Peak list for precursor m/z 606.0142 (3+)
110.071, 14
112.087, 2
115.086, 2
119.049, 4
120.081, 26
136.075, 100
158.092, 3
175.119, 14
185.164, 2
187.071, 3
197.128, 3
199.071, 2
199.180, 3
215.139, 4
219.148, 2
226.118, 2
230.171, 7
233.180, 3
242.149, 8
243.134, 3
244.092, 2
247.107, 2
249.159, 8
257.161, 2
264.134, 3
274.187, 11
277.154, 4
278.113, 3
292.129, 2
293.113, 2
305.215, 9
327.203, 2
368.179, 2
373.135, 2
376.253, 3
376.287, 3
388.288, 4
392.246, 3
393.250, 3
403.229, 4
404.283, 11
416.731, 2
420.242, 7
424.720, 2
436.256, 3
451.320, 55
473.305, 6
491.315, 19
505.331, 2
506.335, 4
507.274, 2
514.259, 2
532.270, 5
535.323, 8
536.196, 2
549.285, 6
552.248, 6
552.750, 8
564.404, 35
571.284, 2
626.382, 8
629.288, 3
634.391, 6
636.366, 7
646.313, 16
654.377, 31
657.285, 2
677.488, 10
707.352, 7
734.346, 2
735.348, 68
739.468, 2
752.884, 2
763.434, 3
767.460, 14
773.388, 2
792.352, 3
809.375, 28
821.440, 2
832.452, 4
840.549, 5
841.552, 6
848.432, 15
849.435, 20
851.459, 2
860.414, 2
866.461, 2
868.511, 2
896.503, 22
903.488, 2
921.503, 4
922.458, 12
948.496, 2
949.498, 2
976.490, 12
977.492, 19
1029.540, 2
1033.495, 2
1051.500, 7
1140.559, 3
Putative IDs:
1. (tmtpro)-DEGEIQYLIK(tmtpro), 99%
Error: -3.7 ppm | Intensity explained: 40% | Bonds covered: 8 of 9 | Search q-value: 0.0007 | Measured neutral mass: 1815.021 Da | Order not shown by the fragments: G3-E4
Peak identities: 136.08 (imm(Y)) | 305.22 (intact tag) | 392.25 (a(1)+) | 420.24 (b(1)+) | 451.32 (y(1)+) | 549.29 (b(2)+) | 564.40 (y(2)+) | 677.49 (y(3)+) | 707.35 (a(4)+) | 735.35 (b(4)+) | 840.55 (y(4)+) | 848.43 (b(5)+) | 948.50 (a(6)+) | 976.49 (b(6)+)

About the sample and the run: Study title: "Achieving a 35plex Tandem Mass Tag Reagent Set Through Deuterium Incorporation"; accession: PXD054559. Sample source (organism): Homo sapiens. Experimental condition: material: cells. The proteins had been digested by trypsin. Ion dissociation was performed by HCD.